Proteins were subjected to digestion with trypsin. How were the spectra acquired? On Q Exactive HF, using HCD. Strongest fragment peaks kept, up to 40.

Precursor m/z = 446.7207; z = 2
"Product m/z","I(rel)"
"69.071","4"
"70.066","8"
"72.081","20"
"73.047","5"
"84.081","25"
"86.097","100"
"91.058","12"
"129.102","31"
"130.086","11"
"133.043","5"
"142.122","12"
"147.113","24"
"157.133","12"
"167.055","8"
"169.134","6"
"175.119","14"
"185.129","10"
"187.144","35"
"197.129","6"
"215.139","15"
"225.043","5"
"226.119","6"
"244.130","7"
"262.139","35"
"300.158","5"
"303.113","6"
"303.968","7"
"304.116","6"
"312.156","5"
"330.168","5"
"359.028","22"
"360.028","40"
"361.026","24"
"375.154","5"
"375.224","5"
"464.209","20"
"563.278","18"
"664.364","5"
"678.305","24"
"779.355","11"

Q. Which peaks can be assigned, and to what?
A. 72.081 = imm. V | 86.097 = imm. L/I | 175.119 = y1 | 187.144 = a2 | 197.129 = b2-H2O | 215.139 = b2 | 312.156 = b3-H2O | 330.168 = b3 | 464.209 = y4 | 563.278 = y5 | 678.305 = y6 | 779.355 = y7

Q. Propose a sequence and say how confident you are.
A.
- ITDVSSDR | almost certain